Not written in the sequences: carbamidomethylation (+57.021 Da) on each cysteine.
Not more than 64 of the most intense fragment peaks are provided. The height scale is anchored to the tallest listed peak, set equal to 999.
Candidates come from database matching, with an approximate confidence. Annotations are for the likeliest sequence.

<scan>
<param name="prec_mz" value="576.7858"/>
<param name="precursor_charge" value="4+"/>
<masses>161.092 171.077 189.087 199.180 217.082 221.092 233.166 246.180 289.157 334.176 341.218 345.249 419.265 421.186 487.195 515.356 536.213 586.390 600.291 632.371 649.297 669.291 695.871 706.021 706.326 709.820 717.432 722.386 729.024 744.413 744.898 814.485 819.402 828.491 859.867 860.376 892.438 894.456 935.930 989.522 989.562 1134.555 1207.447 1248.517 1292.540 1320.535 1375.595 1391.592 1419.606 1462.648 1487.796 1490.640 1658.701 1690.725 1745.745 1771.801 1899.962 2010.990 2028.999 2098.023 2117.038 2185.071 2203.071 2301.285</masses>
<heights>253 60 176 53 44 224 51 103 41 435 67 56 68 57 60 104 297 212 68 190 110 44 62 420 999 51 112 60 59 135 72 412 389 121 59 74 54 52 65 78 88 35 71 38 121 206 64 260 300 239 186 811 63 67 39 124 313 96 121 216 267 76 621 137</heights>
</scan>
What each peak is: no assignments
Best hit: unknown
Neutral mass: 2303.114 Da

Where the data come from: The sample originates from Arabidopsis thaliana. Peptides were generated by digestion with trypsin. The spectra were recorded on Q Exactive HF. The peak lists were processed by MaxQuant, which moves fragments of known charge to their 1+ m/z.